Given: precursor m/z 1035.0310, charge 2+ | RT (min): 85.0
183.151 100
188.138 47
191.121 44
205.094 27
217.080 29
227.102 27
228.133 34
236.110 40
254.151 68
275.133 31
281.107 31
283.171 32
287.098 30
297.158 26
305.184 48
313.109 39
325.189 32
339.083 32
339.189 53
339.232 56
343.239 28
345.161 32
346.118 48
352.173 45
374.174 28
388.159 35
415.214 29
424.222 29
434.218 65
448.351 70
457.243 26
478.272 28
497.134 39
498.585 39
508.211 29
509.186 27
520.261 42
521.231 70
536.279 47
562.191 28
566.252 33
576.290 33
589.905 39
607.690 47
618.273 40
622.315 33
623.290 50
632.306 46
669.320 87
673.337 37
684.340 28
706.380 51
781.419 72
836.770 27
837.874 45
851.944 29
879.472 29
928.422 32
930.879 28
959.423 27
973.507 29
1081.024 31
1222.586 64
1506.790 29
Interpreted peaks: 434.218 [y4], 1222.586 [y12], 205.094 [b2]
ID: FGYPVGIIGNNGVLFSESAK
Confidence: 75%
Also possible: anything else, 25%

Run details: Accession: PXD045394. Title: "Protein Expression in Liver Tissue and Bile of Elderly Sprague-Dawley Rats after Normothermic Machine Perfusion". The specimen is from Rattus norvegicus. Sample details: strain: Sprague-Dawley; material: liver tissue. Enzymatic digestion was performed using trypsin. For these measurements the instrument was impact II.